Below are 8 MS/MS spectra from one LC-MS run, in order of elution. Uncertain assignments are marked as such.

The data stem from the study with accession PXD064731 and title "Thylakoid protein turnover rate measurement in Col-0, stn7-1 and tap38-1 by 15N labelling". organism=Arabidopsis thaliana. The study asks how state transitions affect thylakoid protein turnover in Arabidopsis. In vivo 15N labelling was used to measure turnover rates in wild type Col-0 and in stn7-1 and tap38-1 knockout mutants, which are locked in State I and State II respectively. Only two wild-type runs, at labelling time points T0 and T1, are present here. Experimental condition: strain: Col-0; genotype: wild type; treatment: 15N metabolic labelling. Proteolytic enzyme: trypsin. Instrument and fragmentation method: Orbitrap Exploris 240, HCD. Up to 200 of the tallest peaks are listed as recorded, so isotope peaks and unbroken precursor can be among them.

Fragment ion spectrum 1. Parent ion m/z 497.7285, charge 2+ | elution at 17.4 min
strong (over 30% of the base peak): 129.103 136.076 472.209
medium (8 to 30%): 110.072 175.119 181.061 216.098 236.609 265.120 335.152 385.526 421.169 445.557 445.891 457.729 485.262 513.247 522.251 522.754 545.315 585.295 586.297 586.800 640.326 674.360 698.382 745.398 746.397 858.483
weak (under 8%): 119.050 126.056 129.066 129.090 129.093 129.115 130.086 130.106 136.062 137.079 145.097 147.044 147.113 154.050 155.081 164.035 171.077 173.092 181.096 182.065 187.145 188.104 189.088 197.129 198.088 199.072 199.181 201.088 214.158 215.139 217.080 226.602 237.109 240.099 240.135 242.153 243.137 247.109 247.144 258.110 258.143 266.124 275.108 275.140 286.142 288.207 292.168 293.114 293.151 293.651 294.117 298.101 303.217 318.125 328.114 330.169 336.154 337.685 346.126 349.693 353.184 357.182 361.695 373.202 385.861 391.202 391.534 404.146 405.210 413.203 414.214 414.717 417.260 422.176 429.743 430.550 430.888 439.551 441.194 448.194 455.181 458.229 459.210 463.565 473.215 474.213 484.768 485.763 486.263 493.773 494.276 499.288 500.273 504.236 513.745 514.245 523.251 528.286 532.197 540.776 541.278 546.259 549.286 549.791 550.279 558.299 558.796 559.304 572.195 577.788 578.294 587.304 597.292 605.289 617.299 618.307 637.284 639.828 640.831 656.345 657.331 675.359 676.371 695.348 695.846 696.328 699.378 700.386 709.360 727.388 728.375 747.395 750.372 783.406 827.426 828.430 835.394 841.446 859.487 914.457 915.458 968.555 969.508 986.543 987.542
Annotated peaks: 129.115 is R immonium, 175.119 is y_1, 240.135 is b_2-H2O, 258.143 is b_2, 318.125 is y_2-NH3, 335.152 is y_2, 336.154 is y_2 isotope, 500.273 is b_4
ID: KELEC[+57.0215]C[+57.0215]R
Confidence: very weak
Probable second peptide in the scan: SQYEQLAEQNRK (3+, m/z 498.59): 147.113 is y_1, 216.098 is b_2, 417.260 is y_3, 545.315 is y_4, 674.360 is y_5, 745.398 is y_6, 858.483 is y_7, 986.543 is y_8

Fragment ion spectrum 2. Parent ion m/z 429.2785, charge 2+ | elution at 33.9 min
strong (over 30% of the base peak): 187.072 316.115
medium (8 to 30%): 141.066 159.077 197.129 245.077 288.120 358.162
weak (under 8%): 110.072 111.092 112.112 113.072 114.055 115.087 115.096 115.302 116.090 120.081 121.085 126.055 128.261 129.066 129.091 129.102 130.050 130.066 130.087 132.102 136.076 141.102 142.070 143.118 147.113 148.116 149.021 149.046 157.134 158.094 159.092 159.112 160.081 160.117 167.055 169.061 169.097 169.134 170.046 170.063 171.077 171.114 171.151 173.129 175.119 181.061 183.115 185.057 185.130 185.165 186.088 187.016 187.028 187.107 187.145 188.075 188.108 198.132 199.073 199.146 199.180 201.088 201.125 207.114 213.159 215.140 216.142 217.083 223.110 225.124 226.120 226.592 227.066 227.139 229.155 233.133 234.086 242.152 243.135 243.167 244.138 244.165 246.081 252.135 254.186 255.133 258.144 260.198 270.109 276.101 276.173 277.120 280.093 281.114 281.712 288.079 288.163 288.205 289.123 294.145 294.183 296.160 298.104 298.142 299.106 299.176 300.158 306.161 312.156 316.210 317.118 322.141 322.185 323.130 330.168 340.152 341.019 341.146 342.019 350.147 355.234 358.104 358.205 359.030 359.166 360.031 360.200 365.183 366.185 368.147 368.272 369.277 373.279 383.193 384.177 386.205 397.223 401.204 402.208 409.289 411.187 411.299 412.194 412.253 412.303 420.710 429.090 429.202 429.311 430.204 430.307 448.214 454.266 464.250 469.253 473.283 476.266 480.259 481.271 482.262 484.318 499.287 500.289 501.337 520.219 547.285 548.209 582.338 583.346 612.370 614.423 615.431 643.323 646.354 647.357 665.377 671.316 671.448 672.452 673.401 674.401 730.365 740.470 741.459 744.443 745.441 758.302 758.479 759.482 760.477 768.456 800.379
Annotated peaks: 129.102 is y_1-H2O, 130.087 is y_1-NH3, 147.113 is y_1, 148.116 is y_1 isotope, 159.112 is a_2, 160.117 is a_2 isotope, 169.097 is b_2-H2O, 187.107 is b_2, 226.120 is b_3-H2O, 243.167 is y_2-NH3, 260.198 is y_2, 373.279 is y_3, 484.318 is y_4-NH3, 501.337 is y_4, 614.423 is y_5, 615.431 is y_5 isotope, 671.448 is y_6, 672.452 is y_6 isotope, 740.470 is y_7-H2O, 741.459 is y_7-NH3, 758.479 is y_7, 759.482 is y_7 isotope
ID: VSGLQLLK
Confidence: weak

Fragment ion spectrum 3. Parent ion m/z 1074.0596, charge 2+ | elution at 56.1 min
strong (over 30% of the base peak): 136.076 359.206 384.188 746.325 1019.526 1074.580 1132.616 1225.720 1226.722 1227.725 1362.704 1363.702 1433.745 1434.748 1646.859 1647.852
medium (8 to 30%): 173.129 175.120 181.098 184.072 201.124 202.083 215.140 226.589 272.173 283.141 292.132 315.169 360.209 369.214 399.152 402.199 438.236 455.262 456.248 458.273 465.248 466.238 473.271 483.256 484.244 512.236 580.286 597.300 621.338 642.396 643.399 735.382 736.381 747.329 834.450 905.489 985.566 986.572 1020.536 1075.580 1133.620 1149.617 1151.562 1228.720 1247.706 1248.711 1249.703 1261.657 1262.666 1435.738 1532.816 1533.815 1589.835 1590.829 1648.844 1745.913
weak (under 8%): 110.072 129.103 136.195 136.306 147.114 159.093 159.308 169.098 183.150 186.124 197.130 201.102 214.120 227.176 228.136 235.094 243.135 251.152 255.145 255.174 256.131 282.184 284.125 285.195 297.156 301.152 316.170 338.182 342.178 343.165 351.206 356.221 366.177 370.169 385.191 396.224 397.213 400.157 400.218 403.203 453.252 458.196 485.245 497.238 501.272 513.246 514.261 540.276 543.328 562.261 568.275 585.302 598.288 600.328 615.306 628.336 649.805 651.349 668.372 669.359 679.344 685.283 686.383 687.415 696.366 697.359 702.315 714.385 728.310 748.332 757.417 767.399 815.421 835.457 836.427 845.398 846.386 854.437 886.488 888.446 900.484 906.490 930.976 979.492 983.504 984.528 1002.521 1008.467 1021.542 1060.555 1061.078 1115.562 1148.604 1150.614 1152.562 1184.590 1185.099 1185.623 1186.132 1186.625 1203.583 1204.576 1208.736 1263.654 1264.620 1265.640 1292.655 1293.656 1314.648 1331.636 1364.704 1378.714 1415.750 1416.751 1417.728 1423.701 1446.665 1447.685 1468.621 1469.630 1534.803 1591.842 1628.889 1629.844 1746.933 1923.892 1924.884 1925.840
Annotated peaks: nothing assigned
ID: no peptide assigned

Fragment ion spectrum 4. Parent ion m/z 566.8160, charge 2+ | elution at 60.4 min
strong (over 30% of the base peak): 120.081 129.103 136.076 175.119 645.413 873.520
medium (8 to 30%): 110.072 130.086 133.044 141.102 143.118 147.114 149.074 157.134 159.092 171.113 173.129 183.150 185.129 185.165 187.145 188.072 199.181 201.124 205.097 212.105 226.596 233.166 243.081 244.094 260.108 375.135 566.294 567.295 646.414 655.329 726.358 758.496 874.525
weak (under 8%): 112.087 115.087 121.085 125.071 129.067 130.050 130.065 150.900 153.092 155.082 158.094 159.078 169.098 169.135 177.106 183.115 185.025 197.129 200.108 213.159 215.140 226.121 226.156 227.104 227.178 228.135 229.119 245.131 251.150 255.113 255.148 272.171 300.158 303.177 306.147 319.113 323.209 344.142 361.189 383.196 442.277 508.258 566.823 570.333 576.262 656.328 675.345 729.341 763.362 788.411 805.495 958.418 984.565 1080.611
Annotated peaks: 112.087 is R-NH3 immonium, 120.081 is F immonium, 121.085 is F immonium isotope, 158.094 is y_1-NH3, 175.119 is y_1, 243.081 is b_2-NH3, 260.108 is b_2, 323.209 is y_5++, 375.135 is b_3, 645.413 is y_5, 646.414 is y_5 isotope, 758.496 is y_6, 873.520 is y_7, 874.525 is y_7 isotope, 984.565 is y_8-NH3
ID: MQDLPFLLR
Confidence: weak

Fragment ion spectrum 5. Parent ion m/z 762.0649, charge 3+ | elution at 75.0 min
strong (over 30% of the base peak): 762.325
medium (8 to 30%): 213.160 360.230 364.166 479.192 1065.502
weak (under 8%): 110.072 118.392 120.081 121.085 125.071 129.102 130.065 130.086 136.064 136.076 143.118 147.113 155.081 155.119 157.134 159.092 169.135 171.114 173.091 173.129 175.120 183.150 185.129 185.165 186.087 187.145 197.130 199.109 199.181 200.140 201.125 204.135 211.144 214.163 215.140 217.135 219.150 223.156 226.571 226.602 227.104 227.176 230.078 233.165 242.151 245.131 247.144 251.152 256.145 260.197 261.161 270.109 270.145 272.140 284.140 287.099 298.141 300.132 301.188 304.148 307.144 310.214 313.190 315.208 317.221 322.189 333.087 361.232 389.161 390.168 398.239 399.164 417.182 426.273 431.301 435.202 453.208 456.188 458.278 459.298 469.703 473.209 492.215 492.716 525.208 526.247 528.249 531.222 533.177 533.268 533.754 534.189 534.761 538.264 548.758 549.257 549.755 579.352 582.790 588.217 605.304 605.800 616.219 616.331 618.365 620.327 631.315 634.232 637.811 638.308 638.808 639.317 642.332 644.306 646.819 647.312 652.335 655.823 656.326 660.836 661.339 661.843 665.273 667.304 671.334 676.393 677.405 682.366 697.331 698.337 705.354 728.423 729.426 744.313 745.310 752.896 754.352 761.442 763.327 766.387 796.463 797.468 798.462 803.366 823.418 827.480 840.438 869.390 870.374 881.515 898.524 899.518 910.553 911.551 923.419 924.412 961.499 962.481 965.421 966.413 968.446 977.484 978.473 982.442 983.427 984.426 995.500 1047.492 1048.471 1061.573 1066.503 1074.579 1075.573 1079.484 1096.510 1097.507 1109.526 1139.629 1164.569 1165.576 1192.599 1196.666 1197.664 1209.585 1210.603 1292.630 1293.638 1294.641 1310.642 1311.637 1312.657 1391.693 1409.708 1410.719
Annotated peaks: nothing assigned
ID: not identified

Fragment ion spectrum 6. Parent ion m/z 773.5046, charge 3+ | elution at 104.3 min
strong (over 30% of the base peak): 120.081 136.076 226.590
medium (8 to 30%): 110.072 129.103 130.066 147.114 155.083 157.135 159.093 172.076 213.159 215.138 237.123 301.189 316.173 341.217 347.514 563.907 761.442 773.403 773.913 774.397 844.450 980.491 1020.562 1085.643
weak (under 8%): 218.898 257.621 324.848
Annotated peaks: nothing assigned
ID: unassigned

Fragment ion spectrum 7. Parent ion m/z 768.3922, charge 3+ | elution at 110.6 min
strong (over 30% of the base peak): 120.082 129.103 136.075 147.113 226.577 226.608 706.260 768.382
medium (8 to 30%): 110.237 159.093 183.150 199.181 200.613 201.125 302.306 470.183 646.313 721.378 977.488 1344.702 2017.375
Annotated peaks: nothing assigned
ID: no reliable match

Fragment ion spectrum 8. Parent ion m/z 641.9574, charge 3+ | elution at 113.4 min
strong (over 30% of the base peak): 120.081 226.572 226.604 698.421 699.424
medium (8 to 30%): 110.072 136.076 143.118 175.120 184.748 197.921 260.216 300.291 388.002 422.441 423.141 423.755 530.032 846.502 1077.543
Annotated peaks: nothing assigned
ID: unidentified